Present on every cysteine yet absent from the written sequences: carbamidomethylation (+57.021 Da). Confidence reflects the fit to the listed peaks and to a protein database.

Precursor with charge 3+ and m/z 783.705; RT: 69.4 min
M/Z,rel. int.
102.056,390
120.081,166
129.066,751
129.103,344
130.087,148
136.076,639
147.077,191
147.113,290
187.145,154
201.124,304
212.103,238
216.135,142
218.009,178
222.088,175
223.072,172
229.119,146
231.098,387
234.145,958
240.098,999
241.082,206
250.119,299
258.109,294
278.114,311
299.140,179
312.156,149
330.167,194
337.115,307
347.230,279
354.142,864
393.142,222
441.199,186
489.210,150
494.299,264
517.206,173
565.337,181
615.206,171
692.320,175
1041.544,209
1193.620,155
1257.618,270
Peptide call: EQNYDLTEVSESM(ox)K(gg)AFISK (fairly confident)
Modifications: oxidation on M13 and a diglycine remnant of ubiquitin on K14 | Chemical formula: C100H157N25O38S | Share of listed intensity explained: 75% | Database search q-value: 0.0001 | Source protein: Protein ecdysoneless homolog (ECD, O95905) | Position in protein: 445-463 | Protein's organism: Homo sapiens | Observed mass: 2348.093 Da | Residues the ladder does not order: E1-Q2, N3-V9, S10-E11, S12-K14
Assigned peaks: b_2-H2O 240.098; y_2 234.145; b_3-H2O 354.142; imm. Y 136.076; a_1 102.056; int(TE) 231.098; y_1-H2O 129.103; int(NY) 278.114; int(IS) 201.124; int(NY-CO) 250.119; b_2 258.109; y_1 147.113; y_3 347.230; y_10 1257.618; y_4 494.299; int(NYD) 393.142; y_8 1041.544; b_2-NH3 241.082; int(DLT) 330.167; y_5 565.337; b_4-H2O 517.206; imm. F 120.081; y_10-CH4SO 1193.620; int(DLT-H2O) 312.156; y_1-NH3 130.087; int(DL) 229.119; y_2-H2O 216.135

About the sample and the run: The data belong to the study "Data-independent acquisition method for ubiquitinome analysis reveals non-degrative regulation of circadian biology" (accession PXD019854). Source organism: Homo sapiens. The study develops a data-independent acquisition workflow for antibody-enriched diGly (ubiquitin remnant) peptides and applies it to TNF signaling and the circadian ubiquitinome in human cell lines. Recorded for this sample: strain: U2OS; material: cells; treatment: MG132 (proteasome inhibitor); dose: 10 µM; time: 4 h; medium: DMEM with 10% fetal bovine serum; extract: diGly (K-ε-GG) antibody enrichment; fraction: pool P2. The peptides come from proteins digested with trypsin. Spectra were recorded on Q Exactive using HCD fragmentation.